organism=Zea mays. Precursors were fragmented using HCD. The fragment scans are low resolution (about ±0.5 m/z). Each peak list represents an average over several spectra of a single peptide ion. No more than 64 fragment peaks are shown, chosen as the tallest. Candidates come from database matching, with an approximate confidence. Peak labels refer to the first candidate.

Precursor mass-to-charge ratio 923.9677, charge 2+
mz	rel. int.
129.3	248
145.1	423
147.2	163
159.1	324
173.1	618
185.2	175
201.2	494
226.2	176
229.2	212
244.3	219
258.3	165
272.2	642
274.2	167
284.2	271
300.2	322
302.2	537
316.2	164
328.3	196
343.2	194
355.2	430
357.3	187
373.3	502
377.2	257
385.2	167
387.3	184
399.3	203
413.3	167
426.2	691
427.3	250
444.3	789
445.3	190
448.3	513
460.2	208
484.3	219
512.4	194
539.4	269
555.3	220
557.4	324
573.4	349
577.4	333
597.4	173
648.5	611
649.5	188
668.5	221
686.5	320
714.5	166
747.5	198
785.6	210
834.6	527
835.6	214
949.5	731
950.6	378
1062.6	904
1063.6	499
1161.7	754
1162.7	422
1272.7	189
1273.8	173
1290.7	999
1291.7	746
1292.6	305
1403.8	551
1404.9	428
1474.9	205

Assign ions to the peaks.
147.2 y1 +K, 377.2 y3 +TE, 448.3 y4 +A, 577.4 y5 +E, 648.5 y6 +A, 747.5 y7 +V, 834.6 y8 +S, 949.5 y9 +D, 1062.6 y10 +I, 1161.7 y11 +V, 1290.7 y12 +E, 1403.8 y13 +I, 1474.9 y14 +A, 173.1 b2 +TA, 302.2 b3 +E, 373.3 b4 +A, 444.3 b5 +A, 557.4 b6 +I, 686.5 b7 +E, 785.6 b8 +V, 258.3 y2-H2O, 1272.7 y12-H2O, 284.2 b3-H2O, 355.2 b4-H2O, 426.2 b5-H2O, 539.4 b6-H2O, 668.5 b7-H2O, 145.1 a2, 274.2 a3, 427.3 b5-H2O 13C, 445.3 b5 13C, 649.5 y6 13C, 835.6 y8 13C, 950.6 y9 13C, 1063.6 y10 13C, 1162.7 y11 13C, 1273.8 y12-H2O 13C, 1291.7 y12 13C, 1404.9 y13 13C

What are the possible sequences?
TAEAAIEVIDSVAEATEK (prob. 99%)

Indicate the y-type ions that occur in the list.
y1, y3, y4, y5, y6, y7, y8, y9, y10, y11, y12, y13 and y14.

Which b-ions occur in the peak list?
b2, b3, b4, b5, b6, b7 and b8.

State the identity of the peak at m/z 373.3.
The signal at m/z 373.3 corresponds to b4, namely the first 4 residues (TAEA), charge 1+.